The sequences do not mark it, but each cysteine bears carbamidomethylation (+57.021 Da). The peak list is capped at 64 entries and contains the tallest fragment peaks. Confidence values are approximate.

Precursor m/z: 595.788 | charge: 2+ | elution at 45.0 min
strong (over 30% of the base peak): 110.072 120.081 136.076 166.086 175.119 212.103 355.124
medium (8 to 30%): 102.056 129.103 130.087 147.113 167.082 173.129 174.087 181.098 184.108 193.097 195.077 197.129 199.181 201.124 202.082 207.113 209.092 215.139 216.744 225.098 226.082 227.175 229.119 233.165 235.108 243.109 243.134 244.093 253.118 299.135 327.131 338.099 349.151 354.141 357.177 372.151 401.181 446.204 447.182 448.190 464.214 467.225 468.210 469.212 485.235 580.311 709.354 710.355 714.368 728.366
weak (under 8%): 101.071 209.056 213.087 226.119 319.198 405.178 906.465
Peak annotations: immonium F = 120.081, y_1+ = 166.086, b_3-NH3+ = 355.124, b_3+ = 372.151, y_2+ = 253.118, internal PNS = 299.135, b_2-NH3+ = 226.082, b_3-H2O+ = 354.141, y_2-H2O+ = 235.108, b_2+ = 243.109, y_4+ = 464.214, b_4-H2O+ = 467.225, b_2-H2O+ = 225.098, internal NEL = 357.177, immonium E = 102.056, b_4+ = 485.235, y_4-H2O+ = 446.204, b_4-NH3+ = 468.210, b_6-H2O+ = 709.354, b_5-H2O+ = 580.311, y_3-H2O+ = 349.151, a_1+ = 101.071
Top hit: QNELLEPNSF
Match confidence: confident, 99%
Chemical formula: C52H79N13O19
Monoisotopic mass: 1189.5615 Da
Cleavages seen: 6 of 9
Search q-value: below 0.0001
Observed mass: 1189.561 Da

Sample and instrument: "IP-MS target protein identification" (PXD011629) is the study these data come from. Sample conditions: material: SDS-PAGE gel band of immunoprecipitate; treatment: immunoprecipitation with monoclonal antibody; extract: antibody pull-down, in-gel digest. Digested with trypsin. Precursor fragmentation: HCD.